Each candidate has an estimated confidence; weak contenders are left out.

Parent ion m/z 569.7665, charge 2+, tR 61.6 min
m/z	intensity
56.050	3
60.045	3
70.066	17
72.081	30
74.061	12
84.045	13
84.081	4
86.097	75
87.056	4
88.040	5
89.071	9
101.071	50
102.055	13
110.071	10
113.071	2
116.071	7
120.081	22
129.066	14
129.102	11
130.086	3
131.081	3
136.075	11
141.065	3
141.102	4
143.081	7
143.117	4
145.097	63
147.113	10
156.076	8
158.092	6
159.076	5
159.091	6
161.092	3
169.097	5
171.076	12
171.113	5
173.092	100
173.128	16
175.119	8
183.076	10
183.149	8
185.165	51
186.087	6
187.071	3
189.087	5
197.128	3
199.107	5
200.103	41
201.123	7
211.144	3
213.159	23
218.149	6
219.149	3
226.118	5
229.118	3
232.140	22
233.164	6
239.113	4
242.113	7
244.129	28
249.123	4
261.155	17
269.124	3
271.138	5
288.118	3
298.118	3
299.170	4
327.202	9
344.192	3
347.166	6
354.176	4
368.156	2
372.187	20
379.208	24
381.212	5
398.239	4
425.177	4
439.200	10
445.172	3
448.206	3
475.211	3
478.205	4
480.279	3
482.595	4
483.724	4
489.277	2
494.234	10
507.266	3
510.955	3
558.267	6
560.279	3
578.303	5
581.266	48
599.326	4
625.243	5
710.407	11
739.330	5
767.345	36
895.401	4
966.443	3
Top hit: TAAQWSDFGR
Confidence: 0.99
PTMs: none | Formula: C50H71N15O16 | Calculated monoisotopic mass: 1137.5203 Da | Precursor error: -1.6 ppm | Backbone bonds with an ion: 8 of 9 | Protein: 4-aminobutyrate transaminase (CNAG_02852, J9VQ60) | Residues: 33-42 | Species: Cryptococcus neoformans | Precursor neutral mass: 1137.518 Da
Peaks accounted for: [(175.12, "y(1) +R"), (232.14, "y(2) +G"), (379.21, "y(3) +F"), (494.23, "y(4) +D"), (581.27, "y(5) +S"), (767.35, "y(6) +W"), (895.40, "y(7) +Q"), (448.21, "y(7)^2"), (966.44, "y(8) +A"), (483.72, "y(8)^2"), (173.09, "b(2) +TA"), (244.13, "b(3) +A"), (372.19, "b(4) +Q"), (558.27, "b(5) +W"), (158.09, "y(1)-17"), (439.20, "y(7)-18^2"), (475.21, "y(8)-17^2"), (226.12, "b(3)-18"), (354.18, "b(4)-18"), (74.06, "a(1)"), (145.10, "a(2)"), (344.19, "a(4)"), (271.14, "internal-AAQ"), (60.05, "Imm-S"), (84.05, "Imm-Q-17"), (88.04, "Imm-D"), (101.07, "Imm-Q"), (120.08, "Imm-F"), (159.09, "Imm-W")]

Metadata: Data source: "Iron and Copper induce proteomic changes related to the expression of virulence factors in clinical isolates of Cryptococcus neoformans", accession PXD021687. Sample origin: Cryptococcus neoformans VNI. The sample: strain: clinical isolate 2807 (VNI); material: cytoplasmic protein extract of yeast cells; medium: minimal medium. Proteolytic enzyme: trypsin. Measurements were performed with Q Exactive HF as the instrument.